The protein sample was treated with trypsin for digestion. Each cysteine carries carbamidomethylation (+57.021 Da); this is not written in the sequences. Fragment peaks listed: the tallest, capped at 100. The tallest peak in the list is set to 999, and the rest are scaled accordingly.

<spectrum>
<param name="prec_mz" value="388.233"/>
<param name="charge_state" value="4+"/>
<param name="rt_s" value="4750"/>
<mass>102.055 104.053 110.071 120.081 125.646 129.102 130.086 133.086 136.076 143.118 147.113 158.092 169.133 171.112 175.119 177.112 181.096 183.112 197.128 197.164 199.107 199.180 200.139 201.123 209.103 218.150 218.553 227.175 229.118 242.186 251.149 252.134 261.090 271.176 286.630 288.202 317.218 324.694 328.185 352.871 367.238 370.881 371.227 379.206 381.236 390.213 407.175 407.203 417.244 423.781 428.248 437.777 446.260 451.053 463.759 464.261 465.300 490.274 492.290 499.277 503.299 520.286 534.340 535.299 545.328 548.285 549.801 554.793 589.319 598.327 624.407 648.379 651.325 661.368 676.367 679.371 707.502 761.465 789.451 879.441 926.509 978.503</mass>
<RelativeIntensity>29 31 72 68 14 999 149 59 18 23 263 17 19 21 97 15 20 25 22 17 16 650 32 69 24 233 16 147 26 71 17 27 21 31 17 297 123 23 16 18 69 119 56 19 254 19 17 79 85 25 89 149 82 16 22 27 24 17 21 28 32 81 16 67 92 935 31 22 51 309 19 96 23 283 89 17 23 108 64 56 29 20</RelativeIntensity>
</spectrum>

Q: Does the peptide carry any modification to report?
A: No reportable modification.

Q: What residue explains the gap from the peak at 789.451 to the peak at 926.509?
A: A gap of 137.058 fits histidine (H), residue mass 137.059.

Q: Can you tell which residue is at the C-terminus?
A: Lysine (K).

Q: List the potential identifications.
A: ILKPTAHIMVEVAK
Assignment confidence: secure, 99%

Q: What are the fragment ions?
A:
y1-H2O	129.102
a2	199.180
y11^2	598.327
y1	147.113
b7^2	381.236
y2	218.150
b8^2	437.777
y1-NH3	130.086
b2	227.175
y3	317.218
b7	761.465
y5	545.328
y4-H2O	428.248
y6	676.367
y4	446.260
int. PTAHI	520.286
int. PTAH	407.203
imm(H)	110.071
int. LK	242.186
y2-NH3	201.123
y7	789.451
y11-H2O^2	589.319
b9^2	503.299
y2-H2O	200.139
imm(M)	104.053
y10^2	549.801
imm(E)	102.055
y8	926.509
y9^2	499.277
int. VE	229.118
int. AH	209.103
int. VA-CO	143.118
int. PTAHIM	651.325
y8^2	463.759
int. VA	171.112
int. PT-H2O	181.096
b6	624.407
b3-H2O^2	169.133
int. HI	251.149
y9-H2O^2	490.274
int. VEV	328.185
int. PT	199.107

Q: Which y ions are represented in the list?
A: y1, y2, y3, y4, y5, y6, y7, y8, y9, y10 and y11.

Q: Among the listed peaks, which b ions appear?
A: b2, b6, b7, b8 and b9.

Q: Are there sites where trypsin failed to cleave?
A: Zero.